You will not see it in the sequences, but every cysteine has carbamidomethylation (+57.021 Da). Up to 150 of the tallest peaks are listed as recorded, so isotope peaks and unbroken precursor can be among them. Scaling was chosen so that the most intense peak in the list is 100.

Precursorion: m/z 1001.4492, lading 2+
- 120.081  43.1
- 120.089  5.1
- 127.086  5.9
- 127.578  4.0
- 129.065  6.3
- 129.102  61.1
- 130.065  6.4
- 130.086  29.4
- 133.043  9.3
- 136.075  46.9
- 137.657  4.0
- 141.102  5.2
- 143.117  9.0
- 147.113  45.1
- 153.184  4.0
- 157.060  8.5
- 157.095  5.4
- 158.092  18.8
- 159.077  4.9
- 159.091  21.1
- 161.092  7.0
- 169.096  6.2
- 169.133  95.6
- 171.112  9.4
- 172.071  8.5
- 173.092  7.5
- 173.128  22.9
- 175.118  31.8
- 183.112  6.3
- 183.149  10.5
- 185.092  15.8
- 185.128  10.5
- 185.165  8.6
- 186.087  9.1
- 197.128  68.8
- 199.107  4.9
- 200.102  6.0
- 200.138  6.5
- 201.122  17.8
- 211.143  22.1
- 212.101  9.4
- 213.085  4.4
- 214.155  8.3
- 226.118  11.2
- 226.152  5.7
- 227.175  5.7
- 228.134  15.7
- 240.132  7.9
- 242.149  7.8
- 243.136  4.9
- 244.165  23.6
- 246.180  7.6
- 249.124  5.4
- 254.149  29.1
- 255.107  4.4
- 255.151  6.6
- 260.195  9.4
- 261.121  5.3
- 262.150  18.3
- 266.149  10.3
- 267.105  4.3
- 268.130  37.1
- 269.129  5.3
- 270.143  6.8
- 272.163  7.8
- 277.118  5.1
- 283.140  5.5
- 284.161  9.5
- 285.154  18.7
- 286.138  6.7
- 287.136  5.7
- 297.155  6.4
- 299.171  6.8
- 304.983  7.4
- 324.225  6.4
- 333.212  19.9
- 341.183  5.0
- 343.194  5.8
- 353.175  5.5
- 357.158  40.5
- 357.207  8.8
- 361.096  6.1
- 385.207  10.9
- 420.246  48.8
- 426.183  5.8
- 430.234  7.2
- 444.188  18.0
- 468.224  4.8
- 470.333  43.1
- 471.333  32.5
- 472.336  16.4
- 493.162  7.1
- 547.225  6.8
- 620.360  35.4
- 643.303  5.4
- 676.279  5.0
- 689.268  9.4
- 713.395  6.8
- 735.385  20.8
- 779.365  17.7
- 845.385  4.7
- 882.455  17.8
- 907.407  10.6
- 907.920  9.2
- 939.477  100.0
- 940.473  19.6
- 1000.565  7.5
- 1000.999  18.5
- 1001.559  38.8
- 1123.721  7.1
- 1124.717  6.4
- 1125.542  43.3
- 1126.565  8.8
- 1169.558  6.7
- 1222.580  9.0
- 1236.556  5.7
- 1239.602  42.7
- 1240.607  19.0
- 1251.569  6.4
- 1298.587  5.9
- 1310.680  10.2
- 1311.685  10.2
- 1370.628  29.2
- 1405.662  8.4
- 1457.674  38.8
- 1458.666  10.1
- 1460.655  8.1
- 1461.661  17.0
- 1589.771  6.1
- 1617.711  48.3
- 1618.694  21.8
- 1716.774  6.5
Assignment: TSPVCSMNWGFDSISSVK
Confidence in the match: near certain
Mods: only the fixed ones | Elemental formula: C86H132N22O29S2 | Calculated mass: 2000.8972 Da | Cleavages seen: 15 of 17 | Species: Mus musculus | Observed mass: 2000.884 Da
Marked peaks: 120.081 -> Imm-F, 129.102 -> y1-H2O, 130.086 -> y1-NH3, 133.043 -> Imm-C(cam), 147.113 -> y1, 159.091 -> Imm-W, 161.092 -> a2, 246.180 -> y2, 266.149 -> int SPV-H2O, 268.130 -> b3-H2O, 284.161 -> int SPV, 286.138 -> b3, 333.212 -> y3, 357.158 -> int PVC, 385.207 -> b4, 420.246 -> y4, 444.188 -> int SPVC, 620.360 -> y6, 735.385 -> y7, 882.455 -> y8, 907.407 -> y16 2+, 939.477 -> y9, 940.473 -> y9 isotope, 1125.542 -> y10, 1222.580 -> y11-NH3, 1239.602 -> y11, 1240.607 -> y11 isotope, 1370.628 -> y12, 1457.674 -> y13, 1458.666 -> y13 isotope, 1617.711 -> y14, 1716.774 -> y15

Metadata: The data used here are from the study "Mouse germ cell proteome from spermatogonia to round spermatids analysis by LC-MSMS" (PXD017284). Sample from Mus musculus. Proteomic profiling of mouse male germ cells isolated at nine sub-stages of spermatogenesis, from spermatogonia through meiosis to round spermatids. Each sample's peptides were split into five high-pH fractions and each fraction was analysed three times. Recorded for this sample: material: male germ cells; fraction: fraction 4. Cleavage enzyme: trypsin. The mass spectrometer used was Q Exactive HF, with HCD as the fragmentation method.